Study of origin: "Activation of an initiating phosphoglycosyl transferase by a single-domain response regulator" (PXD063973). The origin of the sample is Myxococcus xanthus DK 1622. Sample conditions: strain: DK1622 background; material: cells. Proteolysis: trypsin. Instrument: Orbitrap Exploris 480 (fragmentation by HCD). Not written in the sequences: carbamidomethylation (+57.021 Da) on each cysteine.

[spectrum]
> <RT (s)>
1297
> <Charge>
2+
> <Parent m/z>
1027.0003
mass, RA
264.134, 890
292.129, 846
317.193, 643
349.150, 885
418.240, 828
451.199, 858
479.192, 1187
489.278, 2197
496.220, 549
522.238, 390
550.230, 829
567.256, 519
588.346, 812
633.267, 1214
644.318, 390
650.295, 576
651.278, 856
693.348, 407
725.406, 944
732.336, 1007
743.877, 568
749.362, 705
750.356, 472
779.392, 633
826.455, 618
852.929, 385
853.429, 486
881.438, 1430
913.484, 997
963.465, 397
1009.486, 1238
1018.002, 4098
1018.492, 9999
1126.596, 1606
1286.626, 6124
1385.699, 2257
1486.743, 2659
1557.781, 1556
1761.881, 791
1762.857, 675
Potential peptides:
* QYGFATVCVNSTHVATAAR, probability 99%
Modified residues: only the fixed ones; Chemical formula: C88H137N27O28S; Theoretical neutral mass: 2051.9847 Da; Precursor mass error: +0.7 ppm; Share of listed intensity explained: 88%; Backbone bonds with an ion: 14 of 18; Protein: Deoxyribose-phosphate aldolase (deoC, Q1D0G6); Species: Myxococcus xanthus; Measured neutral mass: 2051.986 Da
Matched peaks: a2 264.134; b2 292.129; y3 317.193; b3 349.150; y4 418.240; b4-NH3 479.192; y5 489.278; b4 496.220; b5-NH3 550.230; b5 567.256; y6 588.346; b6-H2O 650.295; b6-NH3 651.278; y13^2 693.348; y7 725.406; y14^2 743.877; b7-H2O 749.362; y15^2 779.392; y8 826.455; y16^2 852.929; y16^2 13C 853.429; y17^2 881.438; y9 913.484; prec-H2O^2 1018.002; prec-NH3^2 1018.492; y11 1126.596; y12 1286.626; y13 1385.699; y14 1486.743; y15 1557.781; y17 1761.881